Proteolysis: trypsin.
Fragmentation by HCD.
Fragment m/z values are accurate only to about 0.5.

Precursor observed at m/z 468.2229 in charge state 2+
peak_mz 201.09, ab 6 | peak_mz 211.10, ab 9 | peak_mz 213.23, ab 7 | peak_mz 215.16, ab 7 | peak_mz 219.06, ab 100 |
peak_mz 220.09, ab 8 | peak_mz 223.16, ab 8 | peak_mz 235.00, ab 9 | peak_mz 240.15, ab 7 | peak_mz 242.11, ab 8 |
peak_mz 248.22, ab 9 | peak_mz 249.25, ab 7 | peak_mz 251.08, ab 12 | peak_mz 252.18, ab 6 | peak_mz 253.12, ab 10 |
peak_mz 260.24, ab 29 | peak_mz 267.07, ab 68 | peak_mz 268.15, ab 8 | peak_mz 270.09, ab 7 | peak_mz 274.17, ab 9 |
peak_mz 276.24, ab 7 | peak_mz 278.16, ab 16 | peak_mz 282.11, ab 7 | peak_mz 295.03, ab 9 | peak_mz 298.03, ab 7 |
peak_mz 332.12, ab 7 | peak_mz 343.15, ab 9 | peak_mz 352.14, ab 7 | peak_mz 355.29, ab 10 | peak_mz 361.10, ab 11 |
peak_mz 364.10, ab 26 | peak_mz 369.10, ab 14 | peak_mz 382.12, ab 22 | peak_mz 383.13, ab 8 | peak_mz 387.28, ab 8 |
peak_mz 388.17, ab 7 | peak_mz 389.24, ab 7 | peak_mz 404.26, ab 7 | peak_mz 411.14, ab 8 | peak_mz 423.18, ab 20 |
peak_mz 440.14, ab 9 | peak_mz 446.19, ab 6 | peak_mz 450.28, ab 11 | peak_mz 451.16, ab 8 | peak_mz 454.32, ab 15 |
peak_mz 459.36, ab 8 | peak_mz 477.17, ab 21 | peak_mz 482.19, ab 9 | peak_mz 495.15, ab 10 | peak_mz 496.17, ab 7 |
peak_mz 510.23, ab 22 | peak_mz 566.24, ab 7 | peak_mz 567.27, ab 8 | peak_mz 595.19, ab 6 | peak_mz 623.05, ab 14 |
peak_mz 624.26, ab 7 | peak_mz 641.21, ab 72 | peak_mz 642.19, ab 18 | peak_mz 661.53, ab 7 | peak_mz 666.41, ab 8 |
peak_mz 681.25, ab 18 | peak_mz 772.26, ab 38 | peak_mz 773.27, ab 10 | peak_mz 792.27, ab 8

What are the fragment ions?
260.24 → y2
423.18 → y3
510.23 → y4
641.21 → y5
772.26 → y6
295.03 → b2
242.11 → y2-H2O
495.15 → b4-H2O
267.07 → a2
642.19 → y5 M+1
773.27 → y6 M+1

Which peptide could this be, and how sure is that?
YMMSYLK, 99%

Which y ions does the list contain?
y2, y3, y4, y5 and y6.